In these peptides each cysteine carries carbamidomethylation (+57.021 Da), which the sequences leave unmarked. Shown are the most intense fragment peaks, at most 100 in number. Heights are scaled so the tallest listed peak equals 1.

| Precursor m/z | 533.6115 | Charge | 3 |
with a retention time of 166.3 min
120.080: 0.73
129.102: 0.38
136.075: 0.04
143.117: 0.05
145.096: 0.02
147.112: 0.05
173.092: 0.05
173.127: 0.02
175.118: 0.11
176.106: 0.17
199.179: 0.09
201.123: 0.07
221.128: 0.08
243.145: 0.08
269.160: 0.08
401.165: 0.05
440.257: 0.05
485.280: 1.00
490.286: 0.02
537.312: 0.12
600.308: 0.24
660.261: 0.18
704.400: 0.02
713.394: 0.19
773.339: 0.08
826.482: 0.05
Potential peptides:
1. MQDDAVIILDPVNR (strong)
Chemical formula: C68H115N19O23S | Precursor mass error: -0.5 ppm | Bonds covered: 6 of 13 | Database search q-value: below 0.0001 | From protein: Aspartate-semialdehyde dehydrogenase (asd, Q88LE4) | Species: Pseudomonas putida | Observed mass: 1597.813 Da | Order not shown by the fragments: M1-V6, P11-N13
Marked peaks:
- y1, 175.118
- y4, 485.280
- y4 2+, 243.145
- y5, 600.308
- y6, 713.394
- y7, 826.482
- b6, 660.261
- b7, 773.339
- internal DDAV, 401.165

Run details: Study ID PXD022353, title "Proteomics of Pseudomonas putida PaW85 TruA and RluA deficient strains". The sample was sourced from Pseudomonas putida KT2440. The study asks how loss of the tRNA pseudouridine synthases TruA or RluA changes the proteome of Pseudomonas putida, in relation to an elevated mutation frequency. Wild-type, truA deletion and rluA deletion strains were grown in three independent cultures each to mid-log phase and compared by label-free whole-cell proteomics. Experimental condition: strain: PaW85 (KT2440 isogenic); material: whole cells; genotype: wild type; medium: M9 glucose + casamino acids; time: mid-log phase. Digestion enzyme: trypsin. Spectra from LTQ Orbitrap XL.